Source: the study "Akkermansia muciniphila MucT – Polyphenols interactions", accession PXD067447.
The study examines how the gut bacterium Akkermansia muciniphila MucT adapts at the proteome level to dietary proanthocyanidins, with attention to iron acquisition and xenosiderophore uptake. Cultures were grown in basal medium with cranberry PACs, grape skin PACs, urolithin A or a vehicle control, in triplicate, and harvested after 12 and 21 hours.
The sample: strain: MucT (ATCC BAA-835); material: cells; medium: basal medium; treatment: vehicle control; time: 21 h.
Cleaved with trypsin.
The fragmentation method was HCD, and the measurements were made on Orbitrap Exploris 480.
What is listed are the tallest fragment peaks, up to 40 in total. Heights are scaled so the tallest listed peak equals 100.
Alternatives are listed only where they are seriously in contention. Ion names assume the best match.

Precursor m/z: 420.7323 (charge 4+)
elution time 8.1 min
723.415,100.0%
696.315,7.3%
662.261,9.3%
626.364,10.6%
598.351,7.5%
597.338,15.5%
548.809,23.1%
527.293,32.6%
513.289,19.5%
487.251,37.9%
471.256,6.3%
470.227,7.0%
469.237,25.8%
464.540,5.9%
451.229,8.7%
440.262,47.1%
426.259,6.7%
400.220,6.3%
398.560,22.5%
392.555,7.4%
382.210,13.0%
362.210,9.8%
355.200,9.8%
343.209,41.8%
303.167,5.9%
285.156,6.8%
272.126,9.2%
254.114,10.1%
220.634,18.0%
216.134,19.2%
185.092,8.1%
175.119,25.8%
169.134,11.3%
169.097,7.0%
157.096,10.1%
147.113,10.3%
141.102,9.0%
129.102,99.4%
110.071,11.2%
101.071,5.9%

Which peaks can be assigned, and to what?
{"int(PA-28)": 141.10, "b3(2+)": 157.10, "int(PA)": 169.10, "y1": 175.12, "int(SP)": 185.09, "b2": 216.13, "y4(2+)": 220.63, "int(SPS-18)": 254.11, "int(SPS)": 272.13, "int(SSK-18)": 285.16, "int(SSK)": 303.17, "y3": 343.21, "y7(2+)": 362.21, "b4-18": 382.21, "y12(3+)": 398.56, "b4": 400.22, "y8(2+)": 426.26, "y4": 440.26, "b5-18": 469.24, "b5-17": 470.23, "int(PASSK)": 471.26, "b5": 487.25, "y10(2+)": 513.29, "y5": 527.29, "y11(2+)": 548.81, "y12(2+)": 597.34, "y6": 626.36, "y7": 723.42}

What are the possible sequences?
KSPSSPASSKPVSPPAR
Match probability: 99%